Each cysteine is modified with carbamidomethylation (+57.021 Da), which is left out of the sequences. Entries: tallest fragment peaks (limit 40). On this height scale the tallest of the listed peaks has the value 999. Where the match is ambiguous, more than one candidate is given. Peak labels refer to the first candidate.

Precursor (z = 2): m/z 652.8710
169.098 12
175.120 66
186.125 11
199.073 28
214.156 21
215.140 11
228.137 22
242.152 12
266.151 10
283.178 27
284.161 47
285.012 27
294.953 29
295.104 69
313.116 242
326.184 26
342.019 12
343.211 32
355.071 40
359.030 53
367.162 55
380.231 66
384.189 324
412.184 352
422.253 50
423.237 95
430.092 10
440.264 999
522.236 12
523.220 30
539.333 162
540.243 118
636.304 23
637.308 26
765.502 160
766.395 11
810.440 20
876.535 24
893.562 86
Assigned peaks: {"175.120": "y1", "343.211": "y3", "440.264": "y4", "539.333": "y5", "765.502": "y7", "893.562": "y8", "199.073": "b2", "313.116": "b3", "412.184": "b4", "540.243": "b5", "326.184": "y3-NH3", "422.253": "y4-H2O", "423.237": "y4-NH3", "876.535": "y8-NH3", "295.104": "b3-H2O", "522.236": "b5-H2O", "523.220": "b5-NH3", "636.304": "b6-NH3", "384.189": "a4", "169.098": "int(PA)", "214.156": "int(QI-CO)", "228.137": "int(VQ)", "242.152": "int(QI)", "266.151": "int(PPA)"}
Top hit: [-17.0265]-QSNVQILVPPAR - 99%
PTMs: cyclisation to pyroglutamate on the N-terminus
Chemical formula: C58H97N17O17
Calculated mass: 1303.7248 Da
Precursor mass error: +2.0 ppm
Bonds covered: 8 of 11
Protein's organism: Homo sapiens
Observed mass: 1303.727 Da

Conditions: Derived from Homo sapiens. Protein cleavage by trypsin. Fragmentation was carried out by HCD.